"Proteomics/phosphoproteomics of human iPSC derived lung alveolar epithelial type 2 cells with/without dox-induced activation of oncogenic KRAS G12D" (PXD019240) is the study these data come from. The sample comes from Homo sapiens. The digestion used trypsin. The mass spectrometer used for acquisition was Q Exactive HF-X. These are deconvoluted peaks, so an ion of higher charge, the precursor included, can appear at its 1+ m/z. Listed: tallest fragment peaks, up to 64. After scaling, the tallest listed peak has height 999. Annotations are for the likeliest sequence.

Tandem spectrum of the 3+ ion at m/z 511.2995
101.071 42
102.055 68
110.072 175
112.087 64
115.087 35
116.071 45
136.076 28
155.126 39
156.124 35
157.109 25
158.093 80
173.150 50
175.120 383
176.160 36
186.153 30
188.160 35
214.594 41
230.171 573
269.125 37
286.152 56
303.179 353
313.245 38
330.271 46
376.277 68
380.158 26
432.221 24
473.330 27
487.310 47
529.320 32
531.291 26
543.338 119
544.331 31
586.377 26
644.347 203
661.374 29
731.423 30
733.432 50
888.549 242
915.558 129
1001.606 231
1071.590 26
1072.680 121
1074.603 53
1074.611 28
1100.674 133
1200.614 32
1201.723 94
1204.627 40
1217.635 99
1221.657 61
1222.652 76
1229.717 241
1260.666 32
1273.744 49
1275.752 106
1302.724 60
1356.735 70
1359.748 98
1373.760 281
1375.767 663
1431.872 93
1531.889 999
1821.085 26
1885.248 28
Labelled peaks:
y1	175.120
y2	303.179
y3	432.221
y4	531.291
y5	888.549
y7	1074.611
b2	529.320
b3	644.347
b4	1001.606
b5	1100.674
b6	1229.717
y1-H2O	157.109
y1-NH3	158.093
y2-NH3	286.152
a5	1072.680
a6	1201.723
prec	1531.889
int(ADK(+229.16))	544.331
int(K(+229.16)VE)	586.377
imm(Q)	101.071
imm(E)	102.055
imm(R-NH3)	112.087
tag ion	230.171
Shortlist:
  (+229.16)-K(+100.02)ADK(+229.16)VEQR 90%
Mods: a TMT 6/10/11-plex tag on the N-terminus, succinylation on K1 and a TMT 6/10/11-plex tag on K4; Monoisotopic mass: 1530.8772 Da; Bond coverage: 7 of 7; Protein match: T-complex protein 1 subunit eta (CCT7, Q99832)